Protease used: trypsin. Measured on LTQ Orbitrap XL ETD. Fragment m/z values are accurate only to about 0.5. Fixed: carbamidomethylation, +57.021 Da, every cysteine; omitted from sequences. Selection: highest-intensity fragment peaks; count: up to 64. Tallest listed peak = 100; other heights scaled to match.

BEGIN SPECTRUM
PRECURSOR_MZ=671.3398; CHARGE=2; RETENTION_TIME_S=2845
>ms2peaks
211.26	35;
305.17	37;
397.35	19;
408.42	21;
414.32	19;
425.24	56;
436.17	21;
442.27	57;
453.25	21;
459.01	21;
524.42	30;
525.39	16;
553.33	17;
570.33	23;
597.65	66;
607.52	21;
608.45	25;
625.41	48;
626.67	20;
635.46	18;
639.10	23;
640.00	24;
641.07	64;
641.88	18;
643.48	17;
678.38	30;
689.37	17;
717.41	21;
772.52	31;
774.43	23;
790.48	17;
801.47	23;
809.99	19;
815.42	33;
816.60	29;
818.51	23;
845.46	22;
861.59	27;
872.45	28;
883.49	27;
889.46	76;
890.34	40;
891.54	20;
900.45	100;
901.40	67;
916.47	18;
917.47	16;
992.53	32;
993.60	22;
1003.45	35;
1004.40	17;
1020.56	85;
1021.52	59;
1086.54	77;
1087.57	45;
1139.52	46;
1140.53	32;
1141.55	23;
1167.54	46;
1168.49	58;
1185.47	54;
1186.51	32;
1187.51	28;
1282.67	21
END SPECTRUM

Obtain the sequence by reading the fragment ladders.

From precursor m/z 671.3398 and charge 2+, the neutral mass comes to 1340.665 Da.

Take water plus a proton (19.018) as the start and read the y series from the C-terminus:
y(n) 453.25: +434.23 = residues not identified by this step
y(n) 524.42: +71.17 = A
y(n) 625.41: +100.99 = T
y(n) 772.52: +147.11 = F
y(n) 900.45: +127.93 = K/Q
y(n) 1086.54: +186.09 = maybe W, or A + D, or E + G, or S + V; order not shown
y(n) 1185.47: +98.93 = V
Going from the last y ion to the whole peptide (MH+): 156.20 = R

b ladder, read from the N-terminal end, beginning with a proton (1.007):
b(n) 442.27: +441.26 = residues not identified by this step
b(n) 570.33: +128.06 = K/Q
b(n) 717.41: +147.08 = F
b(n) 818.51: +101.10 = T
b(n) 889.46: +70.95 = A
b(n) 1020.56: +131.10 = M
b(n) 1167.54: +146.98 = F
From the last b ion up to MH+ less water: 156.12 = R

Sequence with mass gaps: RV[186.09 Da](K/Q)FTAMFR.

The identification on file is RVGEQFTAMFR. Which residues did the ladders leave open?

186.09 Da is GE, whose residues add up to 186.064.
The peptide's calculated mass is 1340.666 Da.

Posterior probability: 99%
Matched peaks: 453.25 y3 +MFR; 524.42 y4 +A; 625.41 y5 +T; 772.52 y6 +F; 900.45 y7 +Q; 1086.54 y9 +GE; 1185.47 y10 +V; 442.27 b4; 570.33 b5 +Q; 717.41 b6 +F; 818.51 b7 +T; 889.46 b8 +A; 1020.56 b9 +M; 1167.54 b10 +F; 425.24 b4-NH3; 553.33 b5-NH3; 801.47 b7-NH3; 872.45 b8-NH3; 1003.45 b9-NH3; 414.32 a4; 689.37 a6; 790.48 a7; 890.34 b8 13C; 901.40 y7 13C; 1004.40 b9-NH3 13C; 1021.52 b9 13C; 1087.57 y9 13C; 1186.51 y10 13C